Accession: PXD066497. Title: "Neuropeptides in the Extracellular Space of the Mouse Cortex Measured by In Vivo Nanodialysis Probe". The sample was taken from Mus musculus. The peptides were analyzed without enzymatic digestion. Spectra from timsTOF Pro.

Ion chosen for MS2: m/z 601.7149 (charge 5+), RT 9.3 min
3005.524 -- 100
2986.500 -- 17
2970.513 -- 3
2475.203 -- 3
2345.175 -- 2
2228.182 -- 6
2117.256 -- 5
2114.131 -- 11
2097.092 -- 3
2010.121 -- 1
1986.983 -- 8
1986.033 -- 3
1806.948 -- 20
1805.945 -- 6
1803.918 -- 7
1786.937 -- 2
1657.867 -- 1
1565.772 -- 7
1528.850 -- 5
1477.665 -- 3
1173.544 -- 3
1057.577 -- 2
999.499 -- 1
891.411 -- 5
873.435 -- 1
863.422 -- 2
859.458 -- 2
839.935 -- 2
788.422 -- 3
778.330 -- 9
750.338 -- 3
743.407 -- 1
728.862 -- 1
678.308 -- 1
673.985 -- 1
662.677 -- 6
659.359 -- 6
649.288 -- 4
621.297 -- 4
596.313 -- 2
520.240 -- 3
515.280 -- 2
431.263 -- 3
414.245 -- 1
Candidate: SRFEEEIKAEQEERKKQAEEVKQR
Probability correct: 90%
Modifications: none
Formula: C126H210N40O45
Calculated monoisotopic mass: 3003.5374 Da
Mass error: +0.2 ppm
Intensity explained: 26%
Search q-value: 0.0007
Fragment matches:
- y3, 431.263
- y6, 788.422
- y7, 859.458
- y12, 1528.850
- y13, 1657.867
- y16, 1986.033
- y16 3+, 662.677
- y17, 2114.131
- y17 2+, 1057.577
- b4, 520.240
- b5, 649.288
- b6, 778.330
- b7, 891.411
- b20, 2475.203
- y3-NH3, 414.245
- y17-NH3, 2097.092
- a5, 621.297
- a6, 750.338
- a7, 863.422